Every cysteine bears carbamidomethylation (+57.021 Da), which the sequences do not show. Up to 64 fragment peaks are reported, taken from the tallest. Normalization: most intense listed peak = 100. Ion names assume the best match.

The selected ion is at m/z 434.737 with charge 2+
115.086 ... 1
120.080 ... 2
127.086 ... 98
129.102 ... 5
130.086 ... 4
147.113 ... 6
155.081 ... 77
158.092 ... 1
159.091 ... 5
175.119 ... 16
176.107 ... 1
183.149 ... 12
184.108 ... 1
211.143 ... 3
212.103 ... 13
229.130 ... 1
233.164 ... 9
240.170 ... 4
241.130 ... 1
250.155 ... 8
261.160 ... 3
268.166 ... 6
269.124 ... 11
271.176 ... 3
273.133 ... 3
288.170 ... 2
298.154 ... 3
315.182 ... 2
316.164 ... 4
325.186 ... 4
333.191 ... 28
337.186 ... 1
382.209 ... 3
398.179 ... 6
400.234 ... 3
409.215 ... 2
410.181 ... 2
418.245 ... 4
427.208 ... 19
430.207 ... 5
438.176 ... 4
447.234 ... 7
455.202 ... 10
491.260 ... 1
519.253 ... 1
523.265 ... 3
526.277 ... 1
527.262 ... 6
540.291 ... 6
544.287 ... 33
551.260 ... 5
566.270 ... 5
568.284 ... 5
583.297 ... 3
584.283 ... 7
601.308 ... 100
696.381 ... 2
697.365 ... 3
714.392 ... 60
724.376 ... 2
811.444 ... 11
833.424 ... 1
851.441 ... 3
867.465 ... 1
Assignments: y1 +K (147.11), y2 +W (333.19), y3 +N (447.23), y4 +P (544.29), y5 +G (601.31), y6 +L (714.39), y7 +P (811.44), b2 +GP (155.08), b3 +L (268.17), b4 +G (325.19), y1-H2O (129.10), y1-NH3 (130.09), y2-H2O (315.18), y2-NH3 (316.16), y3-NH3 (430.21), y4-H2O (526.28), y4-NH3 (527.26), y5-NH3 (584.28), y6-NH3 (697.37), b3-H2O (250.16), b6-NH3 (519.25), a2 (127.09), a3 (240.17), PL-CO internal (183.15), PN-CO internal (184.11), PL internal (211.14), PN internal (212.10), GPN internal (269.12), LGPN internal (382.21), PNW internal (398.18), GPNW internal (455.20), Imm-W (159.09)
Proposed sequence: GPLGPNWK
How sure: confident, 99%
Modifications: none
Molecular formula: C41H61N11O10
Monoisotopic mass: 867.4603 Da
Intensity explained: 82%
Cleavages seen: 7 of 7
Neutral mass: 867.459 Da
Residues the ladder does not order: none

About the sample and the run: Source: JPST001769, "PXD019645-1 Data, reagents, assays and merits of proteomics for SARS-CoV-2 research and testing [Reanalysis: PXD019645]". The data also served to build spectral libraries for DIA and PRM assays of SARS-CoV-2 proteins. Proteolytic enzyme: trypsin. The instrument in this experiment was Orbitrap Fusion Lumos.